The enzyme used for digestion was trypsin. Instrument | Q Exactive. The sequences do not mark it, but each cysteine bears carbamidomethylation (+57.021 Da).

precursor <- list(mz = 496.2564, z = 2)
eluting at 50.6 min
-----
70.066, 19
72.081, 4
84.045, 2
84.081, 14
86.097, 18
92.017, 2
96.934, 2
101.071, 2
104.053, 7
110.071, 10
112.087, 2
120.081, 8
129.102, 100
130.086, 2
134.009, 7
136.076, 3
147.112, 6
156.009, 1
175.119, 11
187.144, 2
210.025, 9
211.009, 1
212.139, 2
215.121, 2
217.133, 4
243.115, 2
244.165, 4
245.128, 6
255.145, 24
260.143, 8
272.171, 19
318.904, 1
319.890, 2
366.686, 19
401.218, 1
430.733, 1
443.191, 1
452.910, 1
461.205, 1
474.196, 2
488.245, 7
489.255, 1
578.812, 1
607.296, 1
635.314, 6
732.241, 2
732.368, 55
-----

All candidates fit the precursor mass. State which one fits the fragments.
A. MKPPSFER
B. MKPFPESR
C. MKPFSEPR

C, sequence MKPFSEPR.

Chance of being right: 0.99
Assignments: y6 at 732.37; y2-NH3 at 255.15; y6²⁺ at 366.69; Imm-P at 70.07; y2 at 272.17; Imm-K-NH3 at 84.08; y1 at 175.12; b2 at 260.14; Imm-F at 120.08; y4 at 488.25; Imm-M at 104.05; y5 at 635.31; int(PF) at 245.13; int(PF-CO) at 217.13; Imm-E-H2O at 84.05; Imm-R-NH3 at 112.09; b2-NH3 at 243.12; y7²⁺ at 430.73; int(PFSE) at 461.21; y3 at 401.22